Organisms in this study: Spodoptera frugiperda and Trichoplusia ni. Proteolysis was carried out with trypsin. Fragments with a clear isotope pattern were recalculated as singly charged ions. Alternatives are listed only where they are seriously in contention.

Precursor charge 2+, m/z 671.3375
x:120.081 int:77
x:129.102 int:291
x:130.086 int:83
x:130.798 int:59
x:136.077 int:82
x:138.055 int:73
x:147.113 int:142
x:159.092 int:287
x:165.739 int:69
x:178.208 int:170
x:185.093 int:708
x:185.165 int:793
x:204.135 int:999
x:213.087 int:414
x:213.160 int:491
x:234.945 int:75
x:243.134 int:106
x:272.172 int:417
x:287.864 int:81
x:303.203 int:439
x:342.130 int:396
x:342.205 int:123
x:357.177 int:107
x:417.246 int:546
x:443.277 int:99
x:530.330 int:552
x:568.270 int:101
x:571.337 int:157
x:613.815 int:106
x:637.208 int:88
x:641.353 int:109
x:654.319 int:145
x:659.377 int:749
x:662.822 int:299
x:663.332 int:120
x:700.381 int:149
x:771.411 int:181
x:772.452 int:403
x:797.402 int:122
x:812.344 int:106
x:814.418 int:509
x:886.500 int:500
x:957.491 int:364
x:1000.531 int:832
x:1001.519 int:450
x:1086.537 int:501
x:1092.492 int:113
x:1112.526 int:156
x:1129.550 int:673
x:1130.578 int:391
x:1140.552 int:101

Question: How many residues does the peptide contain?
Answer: Its length is 12 residues.

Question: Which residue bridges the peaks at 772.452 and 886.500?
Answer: The gap is 114.048, which matches asparagine (N), residue mass 114.043.

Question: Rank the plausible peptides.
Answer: DPENNLEINVGK (99%)

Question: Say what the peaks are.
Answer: 204.135 y2 | 659.377 y6 | 185.093 a2 | 530.330 y5 | 417.246 y4 | 886.500 y8 | 303.203 y3 | 213.087 b2 | 772.452 y7 | 342.130 b3 | 662.822 precursor-NH3^2 | 129.102 y1-H2O | 147.113 y1 | 357.177 NLE internal | 812.344 b7 | 243.134 LE internal | 568.270 PENNL internal | 130.086 y1-NH3

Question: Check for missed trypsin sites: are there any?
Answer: None.

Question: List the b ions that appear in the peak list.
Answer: b2, b3 and b7.

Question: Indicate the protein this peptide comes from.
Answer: Protein split ends isoform X1 (LOC113492996, A0A7E5VE49, Trichoplusia ni), residues 3050 to 3061.

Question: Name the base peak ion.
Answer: m/z: 204.135 | Ion: y2 | Description: the last 2 residues (GK), charge 1+